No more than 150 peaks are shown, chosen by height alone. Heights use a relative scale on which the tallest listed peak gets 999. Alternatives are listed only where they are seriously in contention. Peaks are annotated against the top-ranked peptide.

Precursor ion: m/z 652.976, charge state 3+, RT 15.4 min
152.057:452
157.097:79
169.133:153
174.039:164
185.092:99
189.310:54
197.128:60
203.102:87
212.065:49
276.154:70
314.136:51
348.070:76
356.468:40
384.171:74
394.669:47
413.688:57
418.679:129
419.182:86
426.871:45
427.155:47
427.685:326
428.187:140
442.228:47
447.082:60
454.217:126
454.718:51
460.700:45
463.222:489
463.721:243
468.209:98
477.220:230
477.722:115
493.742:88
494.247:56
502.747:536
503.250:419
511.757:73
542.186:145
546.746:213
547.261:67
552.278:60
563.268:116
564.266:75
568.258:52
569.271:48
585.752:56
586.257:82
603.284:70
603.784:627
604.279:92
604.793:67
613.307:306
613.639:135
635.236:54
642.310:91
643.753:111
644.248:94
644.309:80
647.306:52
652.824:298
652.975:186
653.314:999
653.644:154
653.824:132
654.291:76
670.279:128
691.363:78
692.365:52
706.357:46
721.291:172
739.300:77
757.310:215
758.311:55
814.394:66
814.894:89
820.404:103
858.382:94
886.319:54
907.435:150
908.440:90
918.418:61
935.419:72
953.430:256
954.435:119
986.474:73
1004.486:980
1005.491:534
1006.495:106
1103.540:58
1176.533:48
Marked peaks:
157.097  SP-CO internal
169.133  PV-CO internal
185.092  SP internal
197.128  PV internal
276.154  y2+
314.136  PSE internal
418.679  b8-H2O++
419.182  b8-H2O++ isotope
427.155  b4+
427.685  b8++
428.187  b8++ isotope
442.228  PSEK internal
454.217  y8++
454.718  y8++ isotope
468.209  b9-H2O++
477.220  b9++
477.722  b9++ isotope
493.742  y9-H2O++
494.247  y9-H2O++ isotope
502.747  y9++
503.250  y9++ isotope
542.186  b5+
552.278  y10++
563.268  y5+
564.266  y5+ isotope
642.310  PSEKAE internal
647.306  prec-NH3+++
652.975  prec+++
670.279  b6+
691.363  y6+
692.365  y6+ isotope
739.300  b7-H2O+
757.310  b7+
758.311  b7+ isotope
820.404  y7+
907.435  y8+
908.440  y8+ isotope
935.419  b9-H2O+
953.430  b9+
954.435  b9+ isotope
986.474  y9-H2O+
1004.486  y9+
1005.491  y9+ isotope
1006.495  y9+ 2nd isotope
Suggested sequence: SSDHDKSPVPSEKAESEK
Probability correct: 99%
Modifications: none
Calculated monoisotopic mass: 1955.9072 Da
Explained intensity: 51%
Measured neutral mass: 1955.906 Da

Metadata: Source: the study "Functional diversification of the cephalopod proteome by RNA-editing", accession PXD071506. Species listed for the study: Homo sapiens and Doryteuthis pealeii. The peptides result from digestion with trypsin. The mass spectrometer used was Orbitrap Exploris 480, with HCD as the fragmentation method.